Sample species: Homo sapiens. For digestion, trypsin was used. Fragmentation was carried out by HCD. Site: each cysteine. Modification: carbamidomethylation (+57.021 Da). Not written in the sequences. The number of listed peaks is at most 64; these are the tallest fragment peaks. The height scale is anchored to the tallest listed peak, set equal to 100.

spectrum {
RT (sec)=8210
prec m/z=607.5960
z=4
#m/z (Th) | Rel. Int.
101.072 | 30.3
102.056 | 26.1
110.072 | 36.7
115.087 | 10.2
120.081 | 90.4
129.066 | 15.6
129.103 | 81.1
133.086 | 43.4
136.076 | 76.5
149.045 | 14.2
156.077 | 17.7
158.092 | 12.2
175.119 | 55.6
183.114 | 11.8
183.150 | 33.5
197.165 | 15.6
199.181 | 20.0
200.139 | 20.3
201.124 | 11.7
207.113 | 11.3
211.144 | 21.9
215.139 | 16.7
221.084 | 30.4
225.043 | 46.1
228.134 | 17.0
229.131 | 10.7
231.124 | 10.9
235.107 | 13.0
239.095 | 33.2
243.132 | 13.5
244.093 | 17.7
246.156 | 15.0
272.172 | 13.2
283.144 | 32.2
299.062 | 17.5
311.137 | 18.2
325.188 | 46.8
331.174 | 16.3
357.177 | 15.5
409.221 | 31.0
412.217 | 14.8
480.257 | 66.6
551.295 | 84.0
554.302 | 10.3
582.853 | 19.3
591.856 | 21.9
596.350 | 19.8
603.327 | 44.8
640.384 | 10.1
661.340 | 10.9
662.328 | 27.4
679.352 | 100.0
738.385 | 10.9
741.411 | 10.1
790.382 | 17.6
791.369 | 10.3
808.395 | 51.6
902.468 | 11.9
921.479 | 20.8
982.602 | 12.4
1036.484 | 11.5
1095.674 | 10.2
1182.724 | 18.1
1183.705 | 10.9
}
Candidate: KIIAKGEELLSPLNLEQAAYAR
ID confidence: 0.99
Calculated monoisotopic mass: 2426.3533 Da | Cleavages seen: 12 of 21 | Source protein: Unconventional myosin-Ic (MYO1C, O00159) | Protein positions: 357-378 | Protein's organism: Homo sapiens
Fragment ions:
mz,ion
679.352,y6
551.295,y5
136.076,immonium Y
480.257,y4
175.119,y1
808.395,y7
325.188,int PLN
183.150,int PL-28
409.221,y3
101.072,immonium Q
662.328,y6-17
102.056,immonium E
211.144,int PL
591.856,b11(2+)
921.479,y8
200.139,int AK
582.853,b11-18(2+)
790.382,y7-18
228.134,int LN
215.139,int EL-28
357.177,int NLE
246.156,y2
412.217,int SPLN
243.132,int EL
235.107,int AY
982.602,b9
158.092,y1-17
183.114,int LS-18
201.124,int LS
207.113,int AY-28
229.131,y2-17
791.369,y7-17
1095.674,b10
640.384,b12(2+)